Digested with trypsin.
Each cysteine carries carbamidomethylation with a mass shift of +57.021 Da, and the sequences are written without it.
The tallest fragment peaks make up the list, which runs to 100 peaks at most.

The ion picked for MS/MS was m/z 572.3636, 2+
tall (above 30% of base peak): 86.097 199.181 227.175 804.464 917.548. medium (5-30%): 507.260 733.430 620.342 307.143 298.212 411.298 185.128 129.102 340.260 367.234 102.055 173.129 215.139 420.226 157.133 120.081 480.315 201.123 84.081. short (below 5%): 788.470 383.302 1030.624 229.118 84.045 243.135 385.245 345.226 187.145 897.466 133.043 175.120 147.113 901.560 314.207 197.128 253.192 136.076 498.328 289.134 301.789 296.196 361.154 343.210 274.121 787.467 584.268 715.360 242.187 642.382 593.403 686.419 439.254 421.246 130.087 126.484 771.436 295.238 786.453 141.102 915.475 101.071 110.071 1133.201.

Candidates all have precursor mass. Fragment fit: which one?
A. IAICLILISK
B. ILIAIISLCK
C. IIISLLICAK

Selected: B, ILIAIISLCK. b and y ions with a match: 4 for A, 12 for B and 6 for C.

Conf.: very high
Annotated peaks:
84.08: K-NH3 immonium
86.10: L/I immonium
129.10: y1-H2O
130.09: y1-NH3
133.04: C(cam) immonium
147.11: y1
157.13: IA-CO internal
173.13: IS-CO internal
185.13: IA internal
199.18: a2
201.12: IS internal
227.18: b2
274.12: LC internal
289.13: y2-H2O
296.20: IIS-H2O internal
298.21: LIA internal
307.14: y2
314.21: IIS internal
340.26: b3
361.15: SLC internal
383.30: a4
385.25: AIIS internal
411.30: b4
420.23: y3
507.26: y4
620.34: y5
733.43: y6
786.45: y7-H2O
804.46: y7
917.55: y8
1030.62: y9